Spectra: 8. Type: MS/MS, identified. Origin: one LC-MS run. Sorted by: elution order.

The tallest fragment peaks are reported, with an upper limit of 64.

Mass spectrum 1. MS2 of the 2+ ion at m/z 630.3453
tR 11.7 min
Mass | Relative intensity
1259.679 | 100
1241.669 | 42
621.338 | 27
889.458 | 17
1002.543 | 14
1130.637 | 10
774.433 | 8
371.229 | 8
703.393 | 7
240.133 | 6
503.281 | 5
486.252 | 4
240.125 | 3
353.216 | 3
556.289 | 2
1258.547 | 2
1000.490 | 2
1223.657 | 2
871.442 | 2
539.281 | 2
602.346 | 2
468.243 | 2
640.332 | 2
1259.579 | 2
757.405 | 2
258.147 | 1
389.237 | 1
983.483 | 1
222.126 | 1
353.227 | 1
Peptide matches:
1. EKIDATVNELK: 99%
Peak labels: {"b2-H2O": 240.13, "b2": 258.15, "b3-H2O": 353.22, "b3": 371.23, "y3": 389.24, "b4-H2O": 468.24, "b4": 486.25, "y4": 503.28, "b5-H2O": 539.28, "y5": 602.35, "parent-H2O++": 621.34, "b6-H2O": 640.33, "y6": 703.39, "b7": 757.41, "y7": 774.43, "b8": 871.44, "y8": 889.46, "b9": 1000.49, "y9": 1002.54, "y10": 1130.64, "parent": 1259.68}

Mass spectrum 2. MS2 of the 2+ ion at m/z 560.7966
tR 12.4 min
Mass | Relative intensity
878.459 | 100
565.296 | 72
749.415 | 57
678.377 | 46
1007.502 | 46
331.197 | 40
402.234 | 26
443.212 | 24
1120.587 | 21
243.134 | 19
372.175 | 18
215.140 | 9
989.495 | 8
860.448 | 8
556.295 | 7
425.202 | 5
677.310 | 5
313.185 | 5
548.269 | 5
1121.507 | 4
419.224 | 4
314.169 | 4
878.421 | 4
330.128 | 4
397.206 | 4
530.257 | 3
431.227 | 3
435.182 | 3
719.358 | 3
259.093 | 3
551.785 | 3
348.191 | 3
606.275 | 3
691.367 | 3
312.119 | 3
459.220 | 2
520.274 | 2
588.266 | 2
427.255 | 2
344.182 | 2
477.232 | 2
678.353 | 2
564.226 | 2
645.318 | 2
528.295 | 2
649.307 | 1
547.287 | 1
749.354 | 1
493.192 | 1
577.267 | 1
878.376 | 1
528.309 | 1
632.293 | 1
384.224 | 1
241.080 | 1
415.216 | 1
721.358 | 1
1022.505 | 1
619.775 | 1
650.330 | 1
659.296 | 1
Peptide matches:
1. IEEAIYAPSK: 99%
Peak labels: {"a2": 215.14, "int EE-H2O": 241.08, "b2": 243.13, "int EE": 259.09, "int EEA-H2O": 312.12, "y3-H2O": 313.19, "y3-NH3": 314.17, "int EEA": 330.13, "y3": 331.20, "a3": 344.18, "int AIY": 348.19, "b3": 372.18, "y4-H2O": 384.22, "y4": 402.23, "a4": 415.22, "int AIYA": 419.22, "b4-H2O": 425.20, "b4": 443.21, "int EAIY": 477.23, "y5-H2O": 547.29, "y5-NH3": 548.27, "parent-H2O++": 551.79, "b5": 556.30, "y5": 565.30, "y6": 678.38, "a6": 691.37, "b6": 719.36, "y7": 749.42, "y8-H2O": 860.45, "y8": 878.46, "y9-H2O": 989.50, "y9": 1007.50, "parent": 1120.59}

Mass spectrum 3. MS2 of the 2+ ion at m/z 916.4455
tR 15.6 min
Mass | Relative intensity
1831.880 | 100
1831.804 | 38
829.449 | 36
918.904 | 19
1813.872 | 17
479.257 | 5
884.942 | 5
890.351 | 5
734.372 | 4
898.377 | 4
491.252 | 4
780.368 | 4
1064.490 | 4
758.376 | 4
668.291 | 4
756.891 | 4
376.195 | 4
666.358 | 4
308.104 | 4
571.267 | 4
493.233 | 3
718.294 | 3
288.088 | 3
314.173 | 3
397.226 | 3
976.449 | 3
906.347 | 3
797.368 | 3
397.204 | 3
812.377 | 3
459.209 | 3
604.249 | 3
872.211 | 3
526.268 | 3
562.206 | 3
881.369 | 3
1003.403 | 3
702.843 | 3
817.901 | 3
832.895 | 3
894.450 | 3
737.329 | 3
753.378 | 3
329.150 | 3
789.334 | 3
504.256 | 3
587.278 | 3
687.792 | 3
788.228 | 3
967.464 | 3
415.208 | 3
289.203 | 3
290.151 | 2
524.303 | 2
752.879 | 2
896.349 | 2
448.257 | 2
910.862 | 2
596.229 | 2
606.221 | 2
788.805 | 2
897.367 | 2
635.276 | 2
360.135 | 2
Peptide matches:
1. QAEELDM[+15.9949]GIPQIQSTR: 90%
Peak labels: {"b3": 329.15, "y4": 491.25, "b5": 571.27, "b6-H2O": 668.29, "y7": 829.45, "b8": 890.35, "parent": 1831.88}

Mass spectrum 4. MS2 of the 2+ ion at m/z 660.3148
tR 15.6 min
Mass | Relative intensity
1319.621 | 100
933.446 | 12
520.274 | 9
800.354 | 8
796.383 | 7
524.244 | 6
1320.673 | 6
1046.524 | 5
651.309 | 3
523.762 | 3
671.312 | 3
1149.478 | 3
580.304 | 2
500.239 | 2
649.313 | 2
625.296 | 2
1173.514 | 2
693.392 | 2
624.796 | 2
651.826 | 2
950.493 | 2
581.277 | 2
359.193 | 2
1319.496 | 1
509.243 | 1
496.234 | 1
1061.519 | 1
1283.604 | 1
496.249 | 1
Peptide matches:
1. ASDIHFEPFEK: 99%
Peak labels: {"a5": 496.25, "y4": 520.27, "y8++": 523.76, "b5": 524.24, "y9++": 581.28, "y10++": 624.80, "y10++ M+1": 625.30, "y5": 649.31, "parent-H2O++": 651.31, "b6": 671.31, "y6": 796.38, "b7": 800.35, "y7": 933.45, "y8": 1046.52, "b10": 1173.51, "parent": 1319.62}

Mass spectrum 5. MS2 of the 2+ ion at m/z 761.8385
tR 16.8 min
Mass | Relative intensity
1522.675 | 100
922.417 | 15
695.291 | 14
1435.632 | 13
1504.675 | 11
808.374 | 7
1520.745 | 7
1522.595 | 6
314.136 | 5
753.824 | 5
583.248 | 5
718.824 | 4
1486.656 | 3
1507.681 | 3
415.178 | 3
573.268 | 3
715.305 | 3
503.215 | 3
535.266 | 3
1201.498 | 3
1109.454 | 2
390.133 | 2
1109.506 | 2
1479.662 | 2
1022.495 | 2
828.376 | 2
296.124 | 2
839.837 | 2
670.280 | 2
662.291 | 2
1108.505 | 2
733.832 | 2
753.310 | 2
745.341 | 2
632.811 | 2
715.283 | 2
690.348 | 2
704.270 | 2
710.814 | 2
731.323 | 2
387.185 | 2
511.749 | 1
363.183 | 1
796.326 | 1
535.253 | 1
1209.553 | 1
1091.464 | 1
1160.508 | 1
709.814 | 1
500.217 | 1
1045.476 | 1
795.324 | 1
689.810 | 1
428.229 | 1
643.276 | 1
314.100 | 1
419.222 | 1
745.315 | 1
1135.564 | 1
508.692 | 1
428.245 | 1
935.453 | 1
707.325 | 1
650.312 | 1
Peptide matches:
1. SPETWNLC[+57.0215]TAGMR: 99%
Peak labels: {"b3-H2O": 296.12, "b3": 314.14, "y3": 363.18, "a4": 387.19, "b4": 415.18, "y5": 535.27, "b5-H2O": 583.25, "y6": 695.29, "y12-NH3++": 709.81, "b6": 715.31, "y7": 808.37, "b7": 828.38, "y8": 922.42, "y9-NH3": 1091.46, "y9": 1108.51, "y9 M+1": 1109.51, "b10": 1160.51, "y10": 1209.55, "y12": 1435.63, "parent": 1522.68}

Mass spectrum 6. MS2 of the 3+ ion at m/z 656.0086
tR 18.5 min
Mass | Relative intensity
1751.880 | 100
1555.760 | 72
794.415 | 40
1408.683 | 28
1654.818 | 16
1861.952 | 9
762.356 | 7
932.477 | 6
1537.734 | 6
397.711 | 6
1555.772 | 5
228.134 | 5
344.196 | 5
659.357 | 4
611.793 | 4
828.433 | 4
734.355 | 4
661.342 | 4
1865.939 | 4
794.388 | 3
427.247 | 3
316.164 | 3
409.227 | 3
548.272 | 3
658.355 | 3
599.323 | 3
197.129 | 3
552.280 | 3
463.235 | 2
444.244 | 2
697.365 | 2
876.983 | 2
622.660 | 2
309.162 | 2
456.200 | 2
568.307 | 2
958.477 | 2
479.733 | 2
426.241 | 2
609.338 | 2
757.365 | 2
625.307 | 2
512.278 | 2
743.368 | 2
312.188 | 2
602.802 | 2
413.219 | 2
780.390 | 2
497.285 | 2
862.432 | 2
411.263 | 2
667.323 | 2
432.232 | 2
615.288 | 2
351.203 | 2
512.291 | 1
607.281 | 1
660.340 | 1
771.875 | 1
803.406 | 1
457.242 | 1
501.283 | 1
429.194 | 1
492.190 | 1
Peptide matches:
1. TLPVFSVQYHPEAAPGPR: 99%
Peak labels: {"b2-H2O": 197.13, "int VQ": 228.13, "b3": 312.19, "int PVF": 344.20, "y8++": 397.71, "y4-NH3": 409.23, "b4": 411.26, "y4": 426.24, "y9-H2O++": 457.24, "y5": 497.29, "y15+++": 552.28, "y11-H2O++": 602.80, "y11++": 611.79, "int PVFSVQ": 658.36, "y12++": 661.34, "y7": 697.37, "y8": 794.42, "y13": 1408.68, "y14-H2O": 1537.73, "y14": 1555.76, "y15": 1654.82, "y16": 1751.88}

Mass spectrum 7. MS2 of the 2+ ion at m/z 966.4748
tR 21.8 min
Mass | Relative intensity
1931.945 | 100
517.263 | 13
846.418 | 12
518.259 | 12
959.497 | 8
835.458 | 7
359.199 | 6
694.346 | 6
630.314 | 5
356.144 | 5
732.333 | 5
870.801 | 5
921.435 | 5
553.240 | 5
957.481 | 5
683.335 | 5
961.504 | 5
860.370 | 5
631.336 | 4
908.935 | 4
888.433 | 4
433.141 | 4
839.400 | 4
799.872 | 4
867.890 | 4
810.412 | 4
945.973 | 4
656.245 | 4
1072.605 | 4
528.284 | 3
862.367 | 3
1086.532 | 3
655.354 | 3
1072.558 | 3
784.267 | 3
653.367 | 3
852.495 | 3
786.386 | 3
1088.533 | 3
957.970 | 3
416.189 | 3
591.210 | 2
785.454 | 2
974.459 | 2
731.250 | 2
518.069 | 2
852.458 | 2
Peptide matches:
1. AGWTGC[+57.0215]NILLSEIPESGK: 90%
Peak labels: {"b4": 416.19, "y5": 517.26, "y10-NH3++": 528.28, "y8": 846.42, "b8": 860.37, "parent-H2O++": 957.48, "parent-NH3++": 957.97, "y9": 959.50, "y10": 1072.61, "b10": 1086.53, "parent": 1931.95}

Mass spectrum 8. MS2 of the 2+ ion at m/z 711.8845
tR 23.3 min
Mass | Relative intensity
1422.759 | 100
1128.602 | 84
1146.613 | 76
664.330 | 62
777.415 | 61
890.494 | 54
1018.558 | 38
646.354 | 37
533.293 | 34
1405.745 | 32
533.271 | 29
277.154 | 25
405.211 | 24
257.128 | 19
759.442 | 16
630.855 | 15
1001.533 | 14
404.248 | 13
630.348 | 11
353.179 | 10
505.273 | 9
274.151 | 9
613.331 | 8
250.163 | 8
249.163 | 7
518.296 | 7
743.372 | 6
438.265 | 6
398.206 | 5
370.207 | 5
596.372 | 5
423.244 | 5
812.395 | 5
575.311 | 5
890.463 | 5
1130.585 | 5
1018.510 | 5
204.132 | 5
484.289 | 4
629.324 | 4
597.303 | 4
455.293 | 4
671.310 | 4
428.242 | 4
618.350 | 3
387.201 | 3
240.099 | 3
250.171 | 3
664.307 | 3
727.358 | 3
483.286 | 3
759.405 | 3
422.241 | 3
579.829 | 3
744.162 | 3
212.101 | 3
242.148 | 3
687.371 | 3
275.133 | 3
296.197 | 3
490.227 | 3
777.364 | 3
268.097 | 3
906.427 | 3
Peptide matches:
1. YLQQLIMESLGK: 99%
Peak labels: {"y2": 204.13, "int LQ": 242.15, "a2": 249.16, "b2": 277.15, "int LQQ": 370.21, "b3-H2O": 387.20, "y4": 404.25, "b3": 405.21, "a4": 505.27, "b4": 533.27, "y5": 533.29, "b5-NH3": 629.32, "y11++": 630.35, "y11++ M+1": 630.86, "b5": 646.35, "y6": 664.33, "y7-H2O": 759.41, "b6": 759.44, "y7": 777.42, "b7": 890.49, "y9-NH3": 1001.53, "y9": 1018.56, "y10-H2O": 1128.60, "y10": 1146.61, "parent": 1422.76}

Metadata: The sample was taken from Akkermansia muciniphila ATCC BAA-835. Recorded for this sample: strain: ATCC BAA-835; treatment: monoculture; medium: BHI base medium; material: cell pellet; time: 24 h. Protease used: trypsin. Acquisition was done on timsTOF Pro.